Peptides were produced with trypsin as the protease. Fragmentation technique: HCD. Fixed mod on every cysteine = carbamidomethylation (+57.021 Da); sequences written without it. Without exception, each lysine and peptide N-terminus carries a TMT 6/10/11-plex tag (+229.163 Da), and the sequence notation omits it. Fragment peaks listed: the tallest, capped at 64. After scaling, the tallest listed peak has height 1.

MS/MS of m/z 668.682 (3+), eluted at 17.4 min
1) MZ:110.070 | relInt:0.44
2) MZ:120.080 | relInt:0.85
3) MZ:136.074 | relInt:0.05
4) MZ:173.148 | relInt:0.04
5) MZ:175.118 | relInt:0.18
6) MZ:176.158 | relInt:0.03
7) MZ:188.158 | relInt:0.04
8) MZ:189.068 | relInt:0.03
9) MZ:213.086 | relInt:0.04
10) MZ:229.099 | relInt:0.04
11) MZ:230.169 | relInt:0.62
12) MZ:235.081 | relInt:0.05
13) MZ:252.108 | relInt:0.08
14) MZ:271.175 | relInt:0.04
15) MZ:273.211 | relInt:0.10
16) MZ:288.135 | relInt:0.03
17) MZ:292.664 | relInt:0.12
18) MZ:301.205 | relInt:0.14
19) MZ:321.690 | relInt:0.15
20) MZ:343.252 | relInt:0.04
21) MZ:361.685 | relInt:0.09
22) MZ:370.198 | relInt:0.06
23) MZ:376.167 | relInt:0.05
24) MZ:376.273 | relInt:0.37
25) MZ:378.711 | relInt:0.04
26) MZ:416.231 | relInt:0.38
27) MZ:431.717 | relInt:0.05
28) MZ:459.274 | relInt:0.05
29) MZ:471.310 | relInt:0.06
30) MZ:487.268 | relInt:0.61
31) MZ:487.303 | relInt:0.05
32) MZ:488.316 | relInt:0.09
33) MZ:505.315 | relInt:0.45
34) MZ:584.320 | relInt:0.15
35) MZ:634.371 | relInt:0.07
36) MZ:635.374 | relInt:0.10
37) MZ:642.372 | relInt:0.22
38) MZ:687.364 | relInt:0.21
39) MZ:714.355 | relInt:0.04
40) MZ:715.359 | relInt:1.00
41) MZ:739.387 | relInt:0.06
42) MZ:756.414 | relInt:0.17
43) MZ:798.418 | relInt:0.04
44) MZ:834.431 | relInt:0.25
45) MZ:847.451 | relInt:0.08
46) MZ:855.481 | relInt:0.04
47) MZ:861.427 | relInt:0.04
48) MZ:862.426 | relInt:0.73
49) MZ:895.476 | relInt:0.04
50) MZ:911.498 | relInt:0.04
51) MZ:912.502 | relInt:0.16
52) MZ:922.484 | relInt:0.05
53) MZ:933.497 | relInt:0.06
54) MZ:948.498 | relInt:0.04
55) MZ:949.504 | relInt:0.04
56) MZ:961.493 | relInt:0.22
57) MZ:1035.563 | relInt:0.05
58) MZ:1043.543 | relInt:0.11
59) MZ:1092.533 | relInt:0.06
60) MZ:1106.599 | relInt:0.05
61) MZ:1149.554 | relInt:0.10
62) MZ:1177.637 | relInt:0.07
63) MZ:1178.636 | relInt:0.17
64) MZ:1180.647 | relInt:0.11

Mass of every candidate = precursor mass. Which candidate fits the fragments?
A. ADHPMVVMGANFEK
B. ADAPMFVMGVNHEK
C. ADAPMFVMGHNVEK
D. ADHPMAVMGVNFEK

B, peptide ADAPMFVMGVNHEK.

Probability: 99%
Peak annotations: b5 (715.359) | imm(F) (120.080) | b6 (862.426) | cleaved tag (230.169) | b3 (487.268) | y2 (505.315) | imm(H) (110.070) | b2 (416.231) | y1 (376.273) | a6 (834.431) | b7 (961.493) | y3 (642.372) | a5 (687.364) | y4 (756.414) | y6 (912.502) | y3++ (321.690) | b4 (584.320) | b1 (301.205) | y7 (1043.543) | b9 (1149.554) | a1 (273.211) | internal NH (252.108) | a7 (933.497) | y4-NH3++ (370.198) | y4-NH3 (739.387) | b8 (1092.533) | a3 (459.274) | internal PMF (376.167) | y2-H2O (487.303) | y6-NH3 (895.476) | y4++ (378.711) | internal PM (229.099) | y5 (855.481) | internal VMG (288.135) | internal MG (189.068)